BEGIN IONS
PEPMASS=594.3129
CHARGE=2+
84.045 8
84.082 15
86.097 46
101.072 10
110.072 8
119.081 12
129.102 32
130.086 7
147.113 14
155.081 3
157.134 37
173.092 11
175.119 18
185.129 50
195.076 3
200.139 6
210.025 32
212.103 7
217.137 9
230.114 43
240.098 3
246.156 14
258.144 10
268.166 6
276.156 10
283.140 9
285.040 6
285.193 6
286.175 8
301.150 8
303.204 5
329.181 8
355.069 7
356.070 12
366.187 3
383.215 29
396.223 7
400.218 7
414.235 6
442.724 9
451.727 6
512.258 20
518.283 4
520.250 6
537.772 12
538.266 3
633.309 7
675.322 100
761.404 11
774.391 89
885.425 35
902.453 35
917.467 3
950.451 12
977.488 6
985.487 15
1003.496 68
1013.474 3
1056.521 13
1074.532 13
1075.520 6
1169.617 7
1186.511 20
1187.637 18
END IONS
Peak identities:
  175.119 y(1)
  246.156 y(2)
  383.215 y(3)
  512.258 y(4)
  675.322 y(5)
  774.391 y(6)
  902.453 y(7)
  451.727 y(7)(2+)
  1003.496 y(8)
  1074.532 y(9)
  537.772 y(9)(2+)
  185.129 b(2)
  286.175 b(3)
  414.235 b(4)
  366.187 y(3)-17
  885.425 y(7)-17
  442.724 y(7)-18(2+)
  985.487 y(8)-18
  1056.521 y(9)-18
  268.166 b(3)-18
  396.223 b(4)-18
  157.134 a(2)
  155.081 int. AT-18
  173.092 int. AT
  212.103 int. TQ-18
  230.114 int. TQ
  283.140 int. ATQ-18
  301.150 int. ATQ
  329.181 int. TQV
  400.218 int. ATQV
  84.045 imm. E-18
  86.097 imm. L/I
  101.072 imm. Q
  110.072 imm. H
Candidate: IATQVYEHAR (99%)
Modifications: none | Theoretical neutral mass: 1186.6095 Da | Intensity explained: 72% | Bonds covered: 9 of 9 | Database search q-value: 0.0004 | Neutral mass: 1186.611 Da

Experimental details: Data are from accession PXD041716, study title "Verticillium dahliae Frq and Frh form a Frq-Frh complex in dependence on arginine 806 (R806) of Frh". In terms of species, the sample is from Verticillium dahliae JR2. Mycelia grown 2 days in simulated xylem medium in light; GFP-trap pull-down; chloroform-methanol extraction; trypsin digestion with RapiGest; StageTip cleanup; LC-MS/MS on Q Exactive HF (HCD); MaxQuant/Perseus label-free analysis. Experimental condition: strain: JR2; material: mycelium; medium: simulated xylem medium; time: 2 days; extract: GFP pull-down eluate. Digest: trypsin. What were the spectra measured on? Q Exactive HF. Where isotope peaks gave a fragment's charge, it was converted to its singly charged m/z.